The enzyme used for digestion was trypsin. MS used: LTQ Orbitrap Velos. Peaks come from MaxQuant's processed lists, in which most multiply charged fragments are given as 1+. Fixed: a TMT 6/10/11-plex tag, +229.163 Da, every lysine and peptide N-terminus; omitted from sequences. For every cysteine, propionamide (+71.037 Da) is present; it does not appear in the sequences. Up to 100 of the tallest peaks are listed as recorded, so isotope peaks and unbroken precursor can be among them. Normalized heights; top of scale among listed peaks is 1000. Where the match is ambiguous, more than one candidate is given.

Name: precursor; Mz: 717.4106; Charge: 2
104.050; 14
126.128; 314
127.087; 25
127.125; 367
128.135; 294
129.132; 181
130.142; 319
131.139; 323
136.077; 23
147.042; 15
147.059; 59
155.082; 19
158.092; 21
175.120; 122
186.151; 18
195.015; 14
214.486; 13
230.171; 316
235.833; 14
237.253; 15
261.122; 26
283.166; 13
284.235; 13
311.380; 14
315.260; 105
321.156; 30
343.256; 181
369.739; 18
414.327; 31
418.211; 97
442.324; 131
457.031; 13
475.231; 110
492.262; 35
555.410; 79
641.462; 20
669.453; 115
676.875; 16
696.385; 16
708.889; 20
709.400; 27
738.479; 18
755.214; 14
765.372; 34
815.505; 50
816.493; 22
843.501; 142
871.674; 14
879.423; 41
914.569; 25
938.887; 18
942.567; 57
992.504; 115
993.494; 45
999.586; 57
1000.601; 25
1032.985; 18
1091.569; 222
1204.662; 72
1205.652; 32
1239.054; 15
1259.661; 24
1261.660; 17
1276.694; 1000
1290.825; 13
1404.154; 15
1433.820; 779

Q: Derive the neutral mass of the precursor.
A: 1432.807 Da, calculated as (m/z − 1.00728) × 2.

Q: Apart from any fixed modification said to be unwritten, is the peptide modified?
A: No, nothing to report.

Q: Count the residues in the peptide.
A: 10 residues long.

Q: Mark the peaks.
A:
* 175.120 = y1
* 492.262 = y4
* 765.372 = y6
* 879.423 = y7
* 992.504 = y8
* 1091.569 = y9
* 343.256 = b1
* 442.324 = b2
* 555.410 = b3
* 669.453 = b4
* 843.501 = b5
* 942.567 = b6
* 999.586 = b7
* 158.092 = y1-NH3
* 321.156 = y2-NH3
* 418.211 = y3-NH3
* 475.231 = y4-NH3
* 315.260 = a1
* 414.327 = a2
* 815.505 = a5
* 914.569 = a6
* 1433.820 = precursor
* 136.077 = Y immonium
* 230.171 = cleaved tag
* 126.128 = tag reporter
* 127.125 = tag reporter
* 128.135 = tag reporter
* 129.132 = tag reporter
* 130.142 = tag reporter
* 131.139 = tag reporter

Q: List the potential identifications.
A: LVLNCVGPYR
Certainty: 99%